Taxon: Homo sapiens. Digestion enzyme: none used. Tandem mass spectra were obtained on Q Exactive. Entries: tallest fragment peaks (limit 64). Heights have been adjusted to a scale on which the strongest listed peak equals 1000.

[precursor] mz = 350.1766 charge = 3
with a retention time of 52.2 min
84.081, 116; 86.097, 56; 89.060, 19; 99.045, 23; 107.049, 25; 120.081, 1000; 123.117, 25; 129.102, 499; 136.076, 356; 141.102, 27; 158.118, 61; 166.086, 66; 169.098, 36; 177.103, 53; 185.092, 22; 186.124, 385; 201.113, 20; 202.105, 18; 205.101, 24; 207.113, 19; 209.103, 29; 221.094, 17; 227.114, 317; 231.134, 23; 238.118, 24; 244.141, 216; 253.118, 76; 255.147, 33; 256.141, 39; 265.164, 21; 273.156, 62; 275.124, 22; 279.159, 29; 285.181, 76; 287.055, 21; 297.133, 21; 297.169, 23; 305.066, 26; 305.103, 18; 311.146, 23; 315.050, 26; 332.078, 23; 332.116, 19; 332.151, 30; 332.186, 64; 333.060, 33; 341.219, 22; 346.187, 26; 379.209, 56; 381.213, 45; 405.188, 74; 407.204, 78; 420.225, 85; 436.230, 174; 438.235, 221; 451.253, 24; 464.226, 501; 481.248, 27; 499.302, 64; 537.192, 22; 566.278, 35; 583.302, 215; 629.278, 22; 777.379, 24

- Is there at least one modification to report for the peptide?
  None.

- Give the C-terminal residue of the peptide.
  It is phenylalanine (F).

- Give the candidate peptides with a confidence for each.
  SRYGFGKSF
Confidence in the match: 90%

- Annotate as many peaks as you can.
  166.086 → y1
253.118 → y2
381.213 → y3
438.235 → y4
481.248 → y8++
244.141 → b2
407.204 → b3
464.226 → b4
420.225 → y4-H2O
227.114 → b2-NH3
379.209 → a3
436.230 → a4
186.124 → GK internal
221.094 → YG internal
255.147 → GKS-H2O internal
273.156 → GKS internal
84.081 → imm(K-NH3)
120.081 → imm(F)
136.076 → imm(Y)

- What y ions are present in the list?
  y1, y2, y3, y4 and y8.

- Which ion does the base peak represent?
  That peak, m/z 120.081, is imm(F): the immonium ion of phenylalanine.